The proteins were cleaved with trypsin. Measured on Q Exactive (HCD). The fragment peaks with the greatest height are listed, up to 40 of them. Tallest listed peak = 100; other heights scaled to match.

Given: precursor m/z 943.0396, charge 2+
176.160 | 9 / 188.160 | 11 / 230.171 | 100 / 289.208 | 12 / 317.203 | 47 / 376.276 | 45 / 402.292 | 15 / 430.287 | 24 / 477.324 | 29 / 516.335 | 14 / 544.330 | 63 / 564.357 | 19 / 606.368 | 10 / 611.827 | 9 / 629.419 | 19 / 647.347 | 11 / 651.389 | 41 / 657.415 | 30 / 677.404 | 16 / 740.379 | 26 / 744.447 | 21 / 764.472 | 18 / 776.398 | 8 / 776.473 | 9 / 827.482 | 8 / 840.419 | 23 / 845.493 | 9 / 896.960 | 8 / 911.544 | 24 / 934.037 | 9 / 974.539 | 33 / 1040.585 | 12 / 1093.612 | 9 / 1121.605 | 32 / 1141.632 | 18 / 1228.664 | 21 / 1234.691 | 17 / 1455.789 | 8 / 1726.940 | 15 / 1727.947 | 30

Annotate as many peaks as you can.
ion	m/z
y1	376.28
y2	477.32
y3	564.36
y4	651.39
y5	764.47
y6	911.54
y7	1040.59
y8	1141.63
y9	1228.66
y11	1455.79
b1	317.20
b2	430.29
b3	544.33
b4	657.42
b5	744.45
b6	845.49
b7	974.54
b8	1121.61
b9	1234.69
b6-H2O	827.48
a1	289.21
a2	402.29
a3	516.34
a4	629.42
a8	1093.61
precursor-H2O++	934.04
intact tag	230.17

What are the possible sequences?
{"[+229.1629]-SLNLSTEFISSTK[+229.1629]": 0.99}

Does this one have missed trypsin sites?
None.